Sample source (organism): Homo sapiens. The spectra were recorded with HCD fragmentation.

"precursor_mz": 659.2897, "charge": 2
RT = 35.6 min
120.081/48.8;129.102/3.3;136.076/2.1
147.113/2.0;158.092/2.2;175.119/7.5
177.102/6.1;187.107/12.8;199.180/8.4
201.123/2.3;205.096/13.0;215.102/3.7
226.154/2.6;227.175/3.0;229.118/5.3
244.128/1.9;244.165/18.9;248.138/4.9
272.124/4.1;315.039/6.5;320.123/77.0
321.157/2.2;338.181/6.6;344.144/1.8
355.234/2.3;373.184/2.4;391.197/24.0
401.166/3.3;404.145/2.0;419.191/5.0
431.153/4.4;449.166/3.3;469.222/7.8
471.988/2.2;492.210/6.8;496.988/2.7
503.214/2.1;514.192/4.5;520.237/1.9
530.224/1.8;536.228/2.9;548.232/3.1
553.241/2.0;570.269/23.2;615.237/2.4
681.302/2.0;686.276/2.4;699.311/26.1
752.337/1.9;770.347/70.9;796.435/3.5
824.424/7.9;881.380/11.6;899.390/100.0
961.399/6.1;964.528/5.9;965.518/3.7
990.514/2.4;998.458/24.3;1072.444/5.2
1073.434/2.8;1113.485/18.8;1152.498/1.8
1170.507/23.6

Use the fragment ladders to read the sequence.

With a charge of 2+, the precursor at m/z 659.2897 amounts to 1316.565 Da as a neutral molecule.

y series, C-terminal end first, starting from the mass of water plus a proton (19.018):
y1 175.119: +156.101 = R
y2 338.181: +163.062 = Y
y3 469.222: +131.041 = M
y4 570.269: +101.047 = T
y5 699.311: +129.042 = E
y6 770.347: +71.036 = A
y7 899.390: +129.043 = E
y8 998.458: +99.068 = V
y9 1113.485: +115.027 = D
y10 1170.507: +57.022 = G
The last y ion falls 147.07 short of MH+, which corresponds to F

b series from the N-terminal end, starting value H+ (1.007):
b2 205.096: +204.089 = possibly F + G (order not shown)
b3 320.123: +115.027 = D
b4 419.191: +99.068 = V
b5 548.232: +129.041 = E

The matching peptide is FGDVEAETMYR; 1316.571 Da is its calculated mass.

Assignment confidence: very high
Fragment assignments: 175.12 [y1], 338.18 [y2], 469.22 [y3], 570.27 [y4], 699.31 [y5], 770.35 [y6], 899.39 [y7], 998.46 [y8], 1113.49 [y9], 1170.51 [y10], 205.10 [b2], 320.12 [b3], 419.19 [b4], 548.23 [b5], 158.09 [y1-NH3], 321.16 [y2-NH3], 553.24 [y4-NH3], 681.30 [y5-H2O], 752.34 [y6-H2O], 881.38 [y7-H2O], 1152.50 [y10-H2O], 530.22 [b5-H2O], 177.10 [a2], 391.20 [a4], 520.24 [a5], 187.11 [int(DV-CO)], 201.12 [int(VE-CO)], 215.10 [int(DV)], 229.12 [int(VE)], 272.12 [int(GDV)], 344.14 [int(DVE)], 401.17 [int(GDVE)], 120.08 [immonium F], 136.08 [immonium Y]